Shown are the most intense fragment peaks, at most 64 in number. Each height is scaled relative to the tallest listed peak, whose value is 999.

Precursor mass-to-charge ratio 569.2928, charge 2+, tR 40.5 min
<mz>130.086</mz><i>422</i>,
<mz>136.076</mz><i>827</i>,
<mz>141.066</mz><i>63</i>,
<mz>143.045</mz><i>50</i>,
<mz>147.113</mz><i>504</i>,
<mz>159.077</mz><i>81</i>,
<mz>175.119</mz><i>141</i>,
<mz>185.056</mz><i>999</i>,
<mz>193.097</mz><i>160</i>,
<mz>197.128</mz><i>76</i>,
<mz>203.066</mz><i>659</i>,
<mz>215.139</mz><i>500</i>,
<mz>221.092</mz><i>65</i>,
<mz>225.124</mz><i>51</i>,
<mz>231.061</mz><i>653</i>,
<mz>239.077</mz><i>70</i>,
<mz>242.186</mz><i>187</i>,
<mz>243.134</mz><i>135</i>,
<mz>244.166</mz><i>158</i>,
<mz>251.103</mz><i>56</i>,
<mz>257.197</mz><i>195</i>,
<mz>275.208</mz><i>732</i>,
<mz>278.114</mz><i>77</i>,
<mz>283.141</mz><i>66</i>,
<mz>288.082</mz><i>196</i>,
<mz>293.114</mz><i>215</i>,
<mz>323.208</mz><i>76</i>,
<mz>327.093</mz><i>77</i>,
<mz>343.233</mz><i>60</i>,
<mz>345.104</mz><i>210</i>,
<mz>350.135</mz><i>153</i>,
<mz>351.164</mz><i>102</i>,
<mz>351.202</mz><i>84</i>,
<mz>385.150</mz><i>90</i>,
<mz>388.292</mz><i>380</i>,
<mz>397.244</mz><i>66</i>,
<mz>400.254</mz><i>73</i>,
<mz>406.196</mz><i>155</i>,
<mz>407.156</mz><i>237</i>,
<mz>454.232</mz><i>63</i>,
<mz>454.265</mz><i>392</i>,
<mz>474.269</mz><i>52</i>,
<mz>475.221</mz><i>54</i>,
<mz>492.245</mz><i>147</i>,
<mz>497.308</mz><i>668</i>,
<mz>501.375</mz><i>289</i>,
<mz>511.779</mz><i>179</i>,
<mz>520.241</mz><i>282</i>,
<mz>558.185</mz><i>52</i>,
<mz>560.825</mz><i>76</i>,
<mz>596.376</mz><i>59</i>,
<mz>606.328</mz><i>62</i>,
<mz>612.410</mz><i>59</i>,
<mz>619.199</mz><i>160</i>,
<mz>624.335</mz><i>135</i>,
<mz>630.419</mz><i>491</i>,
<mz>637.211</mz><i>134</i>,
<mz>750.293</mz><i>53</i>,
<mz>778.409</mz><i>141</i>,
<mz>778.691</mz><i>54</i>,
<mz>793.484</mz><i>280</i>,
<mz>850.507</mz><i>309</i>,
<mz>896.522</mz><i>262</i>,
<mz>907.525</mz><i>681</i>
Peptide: DDGGYEIIKK 99%
Modifications: none | Precursor mass error: -0.3 ppm | Intensity explained: 65% | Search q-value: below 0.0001 | Protein: Glutamine synthetase (KK1_041929, A0A151R2V9) | Location: 259-268 | Order taken from the database: none
Peaks accounted for: 130.086 is y1-NH3; 136.076 is immonium Y; 147.113 is y1; 193.097 is internal GY-CO; 203.066 is a2; 221.092 is internal GY; 231.061 is b2; 242.186 is internal IK; 257.197 is y2-H2O; 275.208 is y2; 278.114 is internal GGY; 288.082 is b3; 293.114 is internal YE; 327.093 is b4-H2O; 345.104 is b4; 350.135 is internal GYE; 388.292 is y3; 397.244 is y6++; 406.196 is internal YEI; 407.156 is internal GGYE; 454.265 is y8++; 501.375 is y4; 511.779 is y9++; 612.410 is y5-H2O; 619.199 is b6-H2O; 630.419 is y5; 637.211 is b6; 750.293 is b7; 793.484 is y6; 850.507 is y7; 907.525 is y8
Further peaks fit a co-eluting peptide: ELGDKVPGPVK, charge 2, m/z 569.83; its peaks: 243.134 is b2; 343.233 is y3; 400.254 is y4; 497.308 is y5; 596.376 is y6; 896.522 is y9

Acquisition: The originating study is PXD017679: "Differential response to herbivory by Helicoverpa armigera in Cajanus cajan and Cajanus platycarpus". The material is from Cajanus cajan. Leaf proteomes of pod borer susceptible Cajanus cajan and resistant wild relative Cajanus platycarpus are compared after Helicoverpa armigera herbivory. The design likely includes control and herbivore-fed leaves at time points such as 96 h. Sample conditions: material: leaf. Protease for the digest: trypsin. The mass spectrometer used for acquisition was Q Exactive HF.